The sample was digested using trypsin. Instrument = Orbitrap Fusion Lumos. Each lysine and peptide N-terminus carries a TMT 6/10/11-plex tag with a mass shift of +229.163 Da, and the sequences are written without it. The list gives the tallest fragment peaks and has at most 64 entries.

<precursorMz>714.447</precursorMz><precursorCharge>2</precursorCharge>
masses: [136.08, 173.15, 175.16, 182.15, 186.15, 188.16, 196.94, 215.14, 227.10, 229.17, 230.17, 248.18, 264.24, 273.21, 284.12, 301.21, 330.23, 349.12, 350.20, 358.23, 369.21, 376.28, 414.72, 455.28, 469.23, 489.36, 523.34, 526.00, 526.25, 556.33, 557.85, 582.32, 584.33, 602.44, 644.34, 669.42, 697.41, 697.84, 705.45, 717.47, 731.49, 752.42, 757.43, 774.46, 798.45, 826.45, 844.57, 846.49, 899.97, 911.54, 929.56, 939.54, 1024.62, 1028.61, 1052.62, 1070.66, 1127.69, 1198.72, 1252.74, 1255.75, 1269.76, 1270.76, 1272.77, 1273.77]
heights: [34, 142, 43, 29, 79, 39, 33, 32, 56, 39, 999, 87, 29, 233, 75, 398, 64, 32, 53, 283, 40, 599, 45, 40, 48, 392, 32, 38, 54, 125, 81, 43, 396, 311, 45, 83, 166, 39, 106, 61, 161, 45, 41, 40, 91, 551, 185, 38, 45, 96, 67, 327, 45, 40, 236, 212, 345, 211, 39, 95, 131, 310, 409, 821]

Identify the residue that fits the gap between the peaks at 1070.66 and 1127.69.
The spacing comes out at 57.03. That corresponds to glycine (G), residue mass 57.02.

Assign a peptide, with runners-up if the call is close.
AGPELELLK - 99%

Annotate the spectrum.
intact tag = 230.17, y1 = 376.28, b6 = 826.45, b1 = 301.21, b4 = 584.33, y2 = 489.36, y8 = 1127.69, b7 = 939.54, y3 = 602.44, b2 = 358.23, b8 = 1052.62, a1 = 273.21, y7 = 1070.66, y5 = 844.57, b5 = 697.41, y4 = 731.49, a4 = 556.33, precursor-H2O 2+ = 705.45, a7 = 911.54, a6 = 798.45, a5 = 669.42, internal-GPE = 284.12, a2 = 330.23, internal-PE = 227.10, internal-PELE = 469.23, a8 = 1024.62, internal-PELEL = 582.32, b3 = 455.28